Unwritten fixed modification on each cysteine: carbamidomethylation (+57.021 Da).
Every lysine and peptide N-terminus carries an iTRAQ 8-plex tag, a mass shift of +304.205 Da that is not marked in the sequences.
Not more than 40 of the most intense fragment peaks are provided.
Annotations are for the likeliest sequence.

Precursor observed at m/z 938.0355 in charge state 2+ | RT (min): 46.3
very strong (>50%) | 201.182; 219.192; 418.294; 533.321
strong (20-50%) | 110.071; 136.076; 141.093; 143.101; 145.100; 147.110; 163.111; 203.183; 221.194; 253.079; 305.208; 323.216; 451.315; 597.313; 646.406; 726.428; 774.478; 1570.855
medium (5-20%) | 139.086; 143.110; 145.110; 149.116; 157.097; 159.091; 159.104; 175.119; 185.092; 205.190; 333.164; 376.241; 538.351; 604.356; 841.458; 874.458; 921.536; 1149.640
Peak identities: {"y1 +K": 451.315, "y2 +S": 538.351, "y4 +TS": 726.428, "y5 +D": 841.458, "b1 +I": 418.294, "b2 +D": 533.321, "b3 +L": 646.406, "b4 +Q": 774.478, "b5 +F": 921.536, "b7 +ID": 1149.640}
Proposed peptide: IDLQFIDTSSK, 99%
Modified residues: only the fixed ones | Monoisotopic mass: 1874.0611 Da | Error: -2.5 ppm | Matched intensity: 29% | Cleavages seen: 9 of 10 | Order not shown by the fragments: T8-S9

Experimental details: Sample organism: Penaeus vannamei. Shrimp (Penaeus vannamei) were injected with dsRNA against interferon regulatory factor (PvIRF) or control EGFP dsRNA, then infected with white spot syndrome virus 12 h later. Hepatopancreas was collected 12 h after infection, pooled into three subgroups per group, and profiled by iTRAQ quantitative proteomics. The sample: material: hepatopancreas; treatment: white spot syndrome virus infection; time: 12 h post infection. Proteolytic enzyme: trypsin. Measurements were performed with Q Exactive HF as the instrument.